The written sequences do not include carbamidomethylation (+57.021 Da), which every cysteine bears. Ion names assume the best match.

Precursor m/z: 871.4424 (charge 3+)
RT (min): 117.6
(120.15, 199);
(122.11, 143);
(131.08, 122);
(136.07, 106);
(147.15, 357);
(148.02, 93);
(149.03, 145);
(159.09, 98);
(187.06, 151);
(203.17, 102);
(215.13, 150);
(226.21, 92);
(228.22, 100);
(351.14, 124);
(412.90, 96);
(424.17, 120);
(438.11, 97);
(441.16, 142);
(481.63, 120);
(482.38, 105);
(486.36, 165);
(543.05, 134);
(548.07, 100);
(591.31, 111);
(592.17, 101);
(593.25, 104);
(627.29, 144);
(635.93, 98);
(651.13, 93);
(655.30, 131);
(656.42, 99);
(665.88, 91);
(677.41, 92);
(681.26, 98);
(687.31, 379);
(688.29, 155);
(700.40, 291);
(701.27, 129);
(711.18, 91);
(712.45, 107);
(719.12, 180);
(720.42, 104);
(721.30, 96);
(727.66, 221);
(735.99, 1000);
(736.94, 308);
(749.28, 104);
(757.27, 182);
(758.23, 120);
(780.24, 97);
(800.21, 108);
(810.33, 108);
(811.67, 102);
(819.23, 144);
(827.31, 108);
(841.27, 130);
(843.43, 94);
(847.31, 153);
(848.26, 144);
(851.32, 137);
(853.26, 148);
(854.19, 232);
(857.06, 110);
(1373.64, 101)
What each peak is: 120.15 is imm. F | 136.07 is imm. Y | 159.09 is imm. W | 187.06 is a2+ | 203.17 is y3++ | 215.13 is b2+ | 351.14 is b4-H2O+ | 424.17 is y6++ | 591.31 is y4+ | 687.31 is y11++ | 719.12 is y5+ | 735.99 is y12++ | 847.31 is y6+ | 1373.64 is y11+
Ranking:
- LTGPPVYPVAFPPQDSVQQWTER: probable
PTMs: none | Formula: C121H178N30O35 | Mass error: -0.7 ppm | Explained intensity: 31% | Backbone bonds with an ion: 7 of 22 | Protein: Midasin (Mdn1, A2ANY6) | Location: 4258-4280

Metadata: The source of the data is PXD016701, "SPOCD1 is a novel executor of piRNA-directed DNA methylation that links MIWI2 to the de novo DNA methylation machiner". This sample is of Mus musculus origin. The sample: material: foetal testis; time: embryonic day 16.5; genotype: Spocd1 HA-tagged (Spocd1HA/+); treatment: benzonase; extract: anti-HA immunoprecipitation. Protein digestion was performed with trypsin. Instrument: Orbitrap Fusion Lumos, HCD. Fragment m/z values are accurate only to about 0.5.